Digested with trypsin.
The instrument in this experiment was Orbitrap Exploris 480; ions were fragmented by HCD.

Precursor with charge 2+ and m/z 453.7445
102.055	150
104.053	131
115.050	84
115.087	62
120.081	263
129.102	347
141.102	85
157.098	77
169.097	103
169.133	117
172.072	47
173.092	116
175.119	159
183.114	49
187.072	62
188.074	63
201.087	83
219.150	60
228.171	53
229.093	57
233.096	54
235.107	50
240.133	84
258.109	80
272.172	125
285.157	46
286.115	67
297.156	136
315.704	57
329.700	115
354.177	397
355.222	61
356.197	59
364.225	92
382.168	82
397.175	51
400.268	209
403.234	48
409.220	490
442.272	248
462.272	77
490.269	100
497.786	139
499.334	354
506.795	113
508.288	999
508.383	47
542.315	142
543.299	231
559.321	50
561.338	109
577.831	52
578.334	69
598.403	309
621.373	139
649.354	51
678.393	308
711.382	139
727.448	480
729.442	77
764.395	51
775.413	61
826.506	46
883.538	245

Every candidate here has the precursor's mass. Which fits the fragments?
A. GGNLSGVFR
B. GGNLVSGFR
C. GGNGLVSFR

C
Number of matched b and y ions: 4 for A, 4 for B and 8 for C.

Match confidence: secure, 99%
Fragment assignments: b2 115.050, imm(F) 120.081, y1 175.119, b3 229.093, int(NGL) 285.157, b4 286.115, b5-NH3 382.168, y3 409.220, y4 508.288, y5 621.373, y6 678.393, y7-NH3 775.413
Another precursor seems to contribute: VKFVSPAAEGVEVVKPR (4+), giving b2 228.171, y2 272.172, y3 400.268, y4 499.334, b5 561.338, y5 598.403, y6 727.448, y8 883.538